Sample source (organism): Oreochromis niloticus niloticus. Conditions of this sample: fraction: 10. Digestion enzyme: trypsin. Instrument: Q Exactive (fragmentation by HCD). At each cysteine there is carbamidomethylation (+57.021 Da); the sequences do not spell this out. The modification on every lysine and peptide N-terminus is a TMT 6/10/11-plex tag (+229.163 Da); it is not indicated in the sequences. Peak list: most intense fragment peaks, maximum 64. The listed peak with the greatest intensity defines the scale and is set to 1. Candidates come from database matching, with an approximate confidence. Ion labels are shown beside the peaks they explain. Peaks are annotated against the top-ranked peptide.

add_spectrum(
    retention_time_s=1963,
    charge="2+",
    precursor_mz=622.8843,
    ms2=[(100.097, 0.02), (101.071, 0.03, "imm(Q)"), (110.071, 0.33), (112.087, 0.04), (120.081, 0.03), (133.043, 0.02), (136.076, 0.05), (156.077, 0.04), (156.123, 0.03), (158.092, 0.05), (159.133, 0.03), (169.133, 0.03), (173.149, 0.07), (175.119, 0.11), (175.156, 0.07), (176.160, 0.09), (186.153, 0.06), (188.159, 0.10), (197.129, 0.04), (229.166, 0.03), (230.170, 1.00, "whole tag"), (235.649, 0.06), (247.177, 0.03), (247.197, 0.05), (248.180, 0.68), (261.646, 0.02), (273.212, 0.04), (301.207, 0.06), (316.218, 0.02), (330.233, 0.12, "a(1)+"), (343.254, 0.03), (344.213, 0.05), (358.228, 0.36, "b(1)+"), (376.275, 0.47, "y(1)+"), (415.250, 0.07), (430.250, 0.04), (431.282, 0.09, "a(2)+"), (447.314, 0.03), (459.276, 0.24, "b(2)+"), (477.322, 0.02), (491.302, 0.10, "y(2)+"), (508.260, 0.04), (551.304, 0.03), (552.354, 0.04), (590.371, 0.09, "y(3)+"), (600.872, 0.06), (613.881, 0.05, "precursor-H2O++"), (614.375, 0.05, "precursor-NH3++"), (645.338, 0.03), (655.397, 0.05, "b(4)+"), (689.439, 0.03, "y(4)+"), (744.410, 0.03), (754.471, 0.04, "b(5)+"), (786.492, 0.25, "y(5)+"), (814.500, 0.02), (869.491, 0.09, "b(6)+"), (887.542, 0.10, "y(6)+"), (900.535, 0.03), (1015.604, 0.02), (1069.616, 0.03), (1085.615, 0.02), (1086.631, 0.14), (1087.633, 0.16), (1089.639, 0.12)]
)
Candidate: QTPVVDK, very high, 99%
Formula: C50[13C]8H99N11[15N]2O16
Monoisotopic mass: 1243.7542 Da
Precursor mass error: -0.1 ppm
Cleavages seen: 6 of 6
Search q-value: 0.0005
From protein: NADH dehydrogenase [ubiquinone] 1 beta subcomplex subunit 10 (NDUFB10, I3KKS0)
Organism: Oreochromis niloticus
Neutral mass: 1243.754 Da
Residues whose order the peaks leave open: none